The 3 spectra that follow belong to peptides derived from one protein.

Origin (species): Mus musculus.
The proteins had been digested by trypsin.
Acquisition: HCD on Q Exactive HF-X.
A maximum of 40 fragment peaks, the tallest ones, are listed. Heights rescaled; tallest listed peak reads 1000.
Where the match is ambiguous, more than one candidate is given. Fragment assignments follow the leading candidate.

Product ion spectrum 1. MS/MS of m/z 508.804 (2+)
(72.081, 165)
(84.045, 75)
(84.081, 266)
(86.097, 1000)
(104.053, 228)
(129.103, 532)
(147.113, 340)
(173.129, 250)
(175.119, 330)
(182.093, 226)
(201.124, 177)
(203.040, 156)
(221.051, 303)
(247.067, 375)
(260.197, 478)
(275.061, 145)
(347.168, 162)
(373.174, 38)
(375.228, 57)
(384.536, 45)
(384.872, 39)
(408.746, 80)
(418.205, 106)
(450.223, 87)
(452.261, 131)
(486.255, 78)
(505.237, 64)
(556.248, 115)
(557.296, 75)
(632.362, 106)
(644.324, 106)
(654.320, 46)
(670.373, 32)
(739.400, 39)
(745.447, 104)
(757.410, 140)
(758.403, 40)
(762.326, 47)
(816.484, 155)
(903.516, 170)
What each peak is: y1+ +K at 147.113; y2+ +I at 260.197; y3+ +D at 375.228; y5+ +EK at 632.362; y6+ +L at 745.447; y7+ +A at 816.484; y7++ at 408.746; y8+ +S at 903.516; y8++ at 452.261; b2+ +LS at 201.124; b7+ at 757.410; y1-H2O+ at 129.103; b7-H2O+ at 739.400; a2+ at 173.129; internal EKD at 373.174; internal LEKD at 486.255; imm E-H2O at 84.045; imm K-NH3 at 84.081; imm L/I at 86.097
Assignment: LSALEKDIK, probability 99%

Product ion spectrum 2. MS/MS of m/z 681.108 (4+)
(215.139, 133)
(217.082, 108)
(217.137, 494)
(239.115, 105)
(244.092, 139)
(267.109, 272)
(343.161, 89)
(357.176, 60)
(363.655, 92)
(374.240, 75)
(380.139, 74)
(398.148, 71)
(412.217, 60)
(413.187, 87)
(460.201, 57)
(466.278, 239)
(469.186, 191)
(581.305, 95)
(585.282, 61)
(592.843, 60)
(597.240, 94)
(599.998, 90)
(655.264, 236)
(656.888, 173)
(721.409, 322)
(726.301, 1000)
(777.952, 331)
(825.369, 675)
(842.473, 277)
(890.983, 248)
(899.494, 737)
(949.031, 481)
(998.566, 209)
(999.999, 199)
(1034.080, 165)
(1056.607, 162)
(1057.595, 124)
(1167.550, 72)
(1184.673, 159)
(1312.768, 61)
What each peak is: y3+ +NIK at 374.240; y9+ at 1056.607; y10+ +Q at 1184.673; y10++ at 592.843; y11+ +K at 1312.768; y11++ at 656.888; y12++ +E at 721.409; y13++ +I at 777.952; y14++ +E at 842.473; y15++ +N at 899.494; y15+++ at 599.998; y16++ +V at 949.031; y17++ +V at 998.566; y18++ +A at 1034.080; b2+ +HE at 267.109; b3+ +M at 398.148; b4+ +A at 469.186; b5+ +W at 655.264; b6+ +A at 726.301; b6++ at 363.655; b7+ +V at 825.369; b7++ at 413.187; y15-NH3++ at 890.983; b3-H2O+ at 380.139; a2+ at 239.115; internal NE at 244.092; internal VNE at 343.161; internal NEI at 357.176; internal MAWA at 460.201
Assignment: HEMAWAVVNEIEKQLNAIRDNIK, probability 99%

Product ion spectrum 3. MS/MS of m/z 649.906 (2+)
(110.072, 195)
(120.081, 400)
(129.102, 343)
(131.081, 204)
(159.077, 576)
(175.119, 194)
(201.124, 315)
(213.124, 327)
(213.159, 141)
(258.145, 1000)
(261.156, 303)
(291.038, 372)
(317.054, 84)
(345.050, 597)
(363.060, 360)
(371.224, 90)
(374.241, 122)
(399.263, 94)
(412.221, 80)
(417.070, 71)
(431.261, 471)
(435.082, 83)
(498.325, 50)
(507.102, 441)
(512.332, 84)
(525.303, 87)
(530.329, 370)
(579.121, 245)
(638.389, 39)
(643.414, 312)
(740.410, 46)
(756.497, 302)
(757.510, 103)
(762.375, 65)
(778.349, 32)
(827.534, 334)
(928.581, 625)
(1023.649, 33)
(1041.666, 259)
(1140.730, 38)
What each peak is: y3+ +GGK at 261.156; y4+ +L at 374.241; y5+ +G at 431.261; y6+ +V at 530.329; y7+ +I at 643.414; y8+ +L at 756.497; y9+ +A at 827.534; y10+ +T at 928.581; y11+ +L at 1041.666; y12+ +V at 1140.730; b2+ +SA at 159.077; b3+ +V at 258.145; b4+ +L at 371.224; y1-H2O+ at 129.102; y11-H2O+ at 1023.649; y11-H2O++ at 512.332; b6-H2O+ at 525.303; b7-H2O+ at 638.389; a2+ at 131.081; internal VL at 213.159; internal LTAL at 399.263
Assignment: SAVLTALIVGLGGK, probability 99%

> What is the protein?
Structural maintenance of chromosomes protein 6 (Smc6, Q924W5).

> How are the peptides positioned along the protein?
SAVLTALIVGLGGK (89-102), HEMAWAVVNEIEKQLNAIRDNIK (282-304), LSALEKDIK (695-703).

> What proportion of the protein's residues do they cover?
The peptides cover 46 of the 1097 residues, i.e. 4%.